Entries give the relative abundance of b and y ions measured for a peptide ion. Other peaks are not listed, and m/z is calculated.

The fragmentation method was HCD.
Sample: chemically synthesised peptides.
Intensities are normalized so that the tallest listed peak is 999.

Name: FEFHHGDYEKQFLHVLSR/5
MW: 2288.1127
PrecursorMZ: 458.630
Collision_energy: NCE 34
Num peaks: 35
175.119 270 y1+
237.655 20 y4++
262.151 290 y2+
277.118 130 b2+
306.185 430 y5++
362.727 70 y6++
375.235 999 y3+
376.561 30 y9+++
435.680 90 b7++
436.261 90 y7++
473.930 140 y11+++
474.303 979 y4+
500.290 110 y8++
512.272 10 y12+++
517.212 30 b8++
531.279 100 y13+++
561.246 30 b4+
564.338 190 y9++
576.965 310 y14+++
581.733 20 b9++
611.362 649 y5+
622.652 20 y15+++
645.781 50 b10++
698.305 10 b5+
709.810 20 b11++
710.391 40 y11++
724.446 220 y6+
767.904 20 y12++
796.415 70 y13++
864.944 40 y14++
870.353 50 b7+
871.515 210 y7+
999.573 90 y8+
1033.416 20 b8+
1162.459 20 b9+

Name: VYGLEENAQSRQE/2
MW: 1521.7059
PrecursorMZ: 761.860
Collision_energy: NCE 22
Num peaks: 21
148.060 230 y1+
263.139 516 b2+
276.119 263 y2+
320.160 560 b3+
432.220 318 y3+
433.245 274 b4+
519.252 670 y4+
562.287 318 b5+
630.794 549 y11++
647.311 373 y5+
688.334 823 b12++
691.330 263 b6+
712.326 439 y12++
718.348 450 y6+
832.391 593 y7+
876.410 176 b8+
961.433 758 y8+
1004.468 274 b9+
1090.476 999 y9+
1247.601 285 b11+
1260.582 724 y11+

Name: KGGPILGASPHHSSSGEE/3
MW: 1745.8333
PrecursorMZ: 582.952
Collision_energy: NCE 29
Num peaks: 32
148.060 999 y1+
186.124 20 b2+
243.145 10 b3+
277.103 40 y2+
283.687 20 b6++
312.197 40 b7++
334.124 30 y3+
347.716 20 b8++
391.232 30 b9++
421.157 30 y4+
453.282 160 b5+
483.699 60 y9++
508.288 40 b11++
527.215 30 y10++
566.366 100 b6+
576.817 130 b12++
591.245 20 y12++
620.333 150 b13++
623.388 100 b7+
663.849 100 b14++
694.425 100 b8+
707.365 110 b15++
732.279 20 y7+
735.876 420 b16++
781.457 80 b9+
800.397 859 b17++
809.876 50 y17++
869.338 20 y8+
966.391 60 y9+
1015.568 80 b11+
1053.423 20 y10+
1181.482 30 y12+

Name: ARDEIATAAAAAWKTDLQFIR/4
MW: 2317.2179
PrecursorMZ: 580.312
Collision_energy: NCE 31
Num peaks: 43
175.119 130 y1+
218.139 10 y3++
228.146 10 b2+
236.611 10 b4++
288.203 70 y2+
293.153 10 b5++
328.672 50 b6++
338.711 10 y5++
343.172 30 b3+
379.196 190 b7++
414.714 330 b8++
426.572 10 y10+++
435.271 240 y3+
450.233 330 b9++
472.215 310 b4+
473.930 10 y12+++
485.751 120 b10++
510.795 310 y8++
521.270 30 b11++
556.788 10 b12++
563.330 170 y4+
585.299 420 b5+
603.835 460 y9++
639.354 609 y10++
656.336 500 b6+
674.872 999 y11++
676.414 200 y5+
710.391 939 y12++
745.909 749 y13++
757.384 280 b7+
781.428 310 y14++
791.441 140 y6+
821.913 60 b16++
828.421 350 b8+
831.952 200 y15++
867.470 30 y16++
892.489 470 y7+
899.458 170 b9+
970.495 50 b10+
1020.584 190 y8+
1112.569 20 b12+
1206.663 70 y9+
1277.700 30 y10+